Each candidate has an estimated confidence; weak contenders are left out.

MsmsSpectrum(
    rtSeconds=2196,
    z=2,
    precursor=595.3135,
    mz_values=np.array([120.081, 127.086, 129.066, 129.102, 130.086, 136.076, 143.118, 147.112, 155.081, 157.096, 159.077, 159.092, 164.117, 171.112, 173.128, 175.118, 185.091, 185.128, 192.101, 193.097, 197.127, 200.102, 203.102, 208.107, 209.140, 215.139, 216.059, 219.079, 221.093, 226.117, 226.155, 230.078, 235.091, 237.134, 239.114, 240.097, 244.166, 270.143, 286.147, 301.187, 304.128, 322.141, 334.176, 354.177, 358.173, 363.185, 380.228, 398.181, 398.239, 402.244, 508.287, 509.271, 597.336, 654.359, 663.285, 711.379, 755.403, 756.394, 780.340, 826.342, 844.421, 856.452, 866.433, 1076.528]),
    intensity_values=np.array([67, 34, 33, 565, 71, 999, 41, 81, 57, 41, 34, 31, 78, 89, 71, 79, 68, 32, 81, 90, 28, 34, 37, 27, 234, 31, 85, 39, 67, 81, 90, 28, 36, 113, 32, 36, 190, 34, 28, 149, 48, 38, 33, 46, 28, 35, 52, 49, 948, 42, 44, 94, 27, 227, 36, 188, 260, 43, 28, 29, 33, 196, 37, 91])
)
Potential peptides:
#1 IGYTTGAQPGPK, 99%
Modifications: none
Elemental formula: C53H84N14O17
Mass error: -1.2 ppm
Matched intensity: 73%
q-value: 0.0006
Precursor neutral mass: 1188.612 Da
Peak labels:
Imm-Y 136.076
y4+ 398.239
y1-H2O+ 129.102
y8+ 755.403
y7+ 654.359
y9+ 856.452
y2+ 244.166
y3+ 301.187
y5-NH3+ 509.271
y11+ 1076.528
int(GY-CO) 193.097
y2-H2O+ 226.155
b2+ 171.112
int(QP) 226.117
y1+ 147.112
y1-NH3+ 130.086
int(TT-H2O) 185.091
int(GY) 221.093
int(PG) 155.081
y4-H2O+ 380.228
int(GYT-H2O) 304.128
int(GAQP) 354.177
a2+ 143.118
int(GYT) 322.141
int(TT) 203.102
int(PG-CO) 127.086
int(TG) 159.077
int(AQ) 200.102
b3+ 334.176
int(GA) 129.066
int(TGAQ) 358.173
y6+ 597.336

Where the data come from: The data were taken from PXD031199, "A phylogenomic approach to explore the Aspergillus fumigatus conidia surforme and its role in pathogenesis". Recorded for this sample: material: conidial surface peptides (trypsin shaving); medium: potato dextrose agar. The protein sample was treated with trypsin for digestion. The mass spectrometer was Q Exactive HF.